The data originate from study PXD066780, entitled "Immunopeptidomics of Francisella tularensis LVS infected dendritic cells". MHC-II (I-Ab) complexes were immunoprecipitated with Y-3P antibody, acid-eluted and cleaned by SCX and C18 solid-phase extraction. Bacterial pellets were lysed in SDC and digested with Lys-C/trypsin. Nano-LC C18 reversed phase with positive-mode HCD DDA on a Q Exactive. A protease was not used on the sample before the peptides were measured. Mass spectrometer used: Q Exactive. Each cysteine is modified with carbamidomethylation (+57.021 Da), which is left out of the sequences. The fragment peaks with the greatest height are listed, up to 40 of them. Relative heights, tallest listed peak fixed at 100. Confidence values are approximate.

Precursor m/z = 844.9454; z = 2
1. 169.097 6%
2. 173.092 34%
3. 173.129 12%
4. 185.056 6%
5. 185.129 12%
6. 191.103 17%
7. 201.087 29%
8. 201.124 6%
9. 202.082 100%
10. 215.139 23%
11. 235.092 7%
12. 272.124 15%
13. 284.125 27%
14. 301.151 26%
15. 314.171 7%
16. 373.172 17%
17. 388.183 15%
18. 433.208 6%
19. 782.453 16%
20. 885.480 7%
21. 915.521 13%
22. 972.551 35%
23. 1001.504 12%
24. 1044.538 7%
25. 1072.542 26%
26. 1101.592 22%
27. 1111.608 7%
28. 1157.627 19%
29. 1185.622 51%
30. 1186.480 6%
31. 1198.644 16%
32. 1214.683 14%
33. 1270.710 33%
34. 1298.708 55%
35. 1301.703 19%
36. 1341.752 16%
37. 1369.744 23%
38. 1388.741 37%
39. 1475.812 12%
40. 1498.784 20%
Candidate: SNVSSLEGARALIAEAT
Conf.: 99%
Could also be: none close
Mods: none
Monoisotopic mass: 1687.8741 Da
Mass error: +1.3 ppm
Taxon: Mus musculus
Identified fragments: 202.08 -> b2, 1298.71 -> b13, 1185.62 -> b12, 1388.74 -> y14, 972.55 -> y10, 173.09 -> y2-18, 1270.71 -> a13, 201.09 -> internal-AE, 284.13 -> b3-17, 301.15 -> b3, 1072.54 -> b11, 1369.74 -> b14, 1101.59 -> y11, 1498.78 -> b15, 1301.70 -> y13, 1157.63 -> a12, 373.17 -> y4-18, 191.10 -> y2, 1341.75 -> a14, 272.12 -> internal-AEA, 388.18 -> b4, 1214.68 -> y12, 915.52 -> y9, 185.13 -> internal-AL, 1001.50 -> b10, 173.13 -> internal-SL-28, 1044.54 -> a11, 314.17 -> internal-IAE, 201.12 -> internal-SL, 185.06 -> b2-17